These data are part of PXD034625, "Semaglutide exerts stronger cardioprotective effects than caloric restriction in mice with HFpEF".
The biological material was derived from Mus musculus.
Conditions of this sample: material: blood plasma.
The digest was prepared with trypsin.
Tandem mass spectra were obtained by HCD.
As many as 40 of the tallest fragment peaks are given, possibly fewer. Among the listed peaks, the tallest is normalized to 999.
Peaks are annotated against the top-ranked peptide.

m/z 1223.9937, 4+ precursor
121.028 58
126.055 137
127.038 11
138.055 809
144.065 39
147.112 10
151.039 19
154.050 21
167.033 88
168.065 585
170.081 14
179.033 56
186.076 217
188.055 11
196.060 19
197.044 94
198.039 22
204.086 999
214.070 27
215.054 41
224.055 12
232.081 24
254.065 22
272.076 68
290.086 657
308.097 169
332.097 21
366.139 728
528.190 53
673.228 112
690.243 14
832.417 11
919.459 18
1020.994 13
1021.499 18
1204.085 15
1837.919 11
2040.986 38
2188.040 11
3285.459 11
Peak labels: 147.112: y1; 832.417: b7; 919.459: b8; 138.055: HexNAc fragment oxonium; 144.065: HexNAc fragment oxonium; 168.065: HexNAc-2H2O oxonium; 186.076: HexNAc-H2O oxonium; 204.086: HexNAc oxonium; 290.086: NeuGc-H2O oxonium; 308.097: NeuGc oxonium; 366.139: HexHexNAc oxonium; 528.190: Hex2HexNAc oxonium; 1020.994: Y1++; 1837.919: Y0; 2040.986: Y1; 1021.499: Y1++ isotope
Peptide: NLINDYVSNQTQGMIK with an N-glycan of about 3055 Da, composition not settled
Certainty: 90%
Measured neutral mass: 4891.946 Da